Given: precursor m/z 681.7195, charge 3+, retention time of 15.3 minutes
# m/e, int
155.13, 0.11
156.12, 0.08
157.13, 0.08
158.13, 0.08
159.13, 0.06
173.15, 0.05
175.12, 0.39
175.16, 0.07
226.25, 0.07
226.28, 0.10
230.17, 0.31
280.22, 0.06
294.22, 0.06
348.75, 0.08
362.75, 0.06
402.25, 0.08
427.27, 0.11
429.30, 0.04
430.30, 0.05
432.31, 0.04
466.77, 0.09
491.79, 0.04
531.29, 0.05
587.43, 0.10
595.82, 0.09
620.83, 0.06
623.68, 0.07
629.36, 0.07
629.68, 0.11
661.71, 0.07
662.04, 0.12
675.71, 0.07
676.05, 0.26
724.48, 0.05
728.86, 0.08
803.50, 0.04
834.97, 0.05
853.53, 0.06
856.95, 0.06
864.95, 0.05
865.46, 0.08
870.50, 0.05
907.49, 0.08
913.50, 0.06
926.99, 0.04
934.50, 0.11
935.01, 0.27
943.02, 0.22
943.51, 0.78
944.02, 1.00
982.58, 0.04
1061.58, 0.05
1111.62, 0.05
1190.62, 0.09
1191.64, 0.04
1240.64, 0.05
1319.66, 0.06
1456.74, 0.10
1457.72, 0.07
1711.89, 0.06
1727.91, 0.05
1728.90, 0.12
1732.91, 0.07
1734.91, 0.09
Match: (tmt)-K(tmt)HEEEEAK(tmt)AER [secure]
Modified residues: a TMT 6/10/11-plex tag on the N-terminus, a TMT 6/10/11-plex tag on K1 and a TMT 6/10/11-plex tag on K8; Molecular formula: C79[13C]12H150N21[15N]3O28; Calculated mass: 2042.1365 Da; Precursor mass error: +0.1 ppm; Bonds covered: 9 of 10; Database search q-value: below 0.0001; Protein match: Proteasome subunit alpha type-4 (PSMA4, P25789); Measured neutral mass: 2042.137 Da; Residues whose order the peaks leave open: A7-K8
Ion assignments:
m/z 175.12: y1
m/z 803.50: y5
m/z 402.25: y5(2+)
m/z 466.77: y6(2+)
m/z 1061.58: y7
m/z 531.29: y7(2+)
m/z 1190.62: y8
m/z 595.82: y8(2+)
m/z 1319.66: y9
m/z 1456.74: y10
m/z 728.86: y10(2+)
m/z 587.43: b1
m/z 294.22: b1(2+)
m/z 724.48: b2
m/z 362.75: b2(2+)
m/z 853.53: b3
m/z 427.27: b3(2+)
m/z 982.58: b4
m/z 491.79: b4(2+)
m/z 1111.62: b5
m/z 1240.64: b6
m/z 620.83: b6(2+)
m/z 834.97: b8(2+)
m/z 870.50: b9(2+)
m/z 935.01: b10(2+)
m/z 675.71: precursor-18(3+)
m/z 676.05: precursor-17(3+)
m/z 230.17: whole tag

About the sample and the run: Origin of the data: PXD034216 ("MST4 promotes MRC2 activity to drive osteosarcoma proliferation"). The specimen is from Homo sapiens. Sample details: strain: SaOS-2; material: osteosarcoma cells; tmt mix: MST4 overexpression and empty vector control, three replicates each. The proteins had been digested by trypsin. Mass spectrometer: Orbitrap Fusion. Fragmentation method: HCD.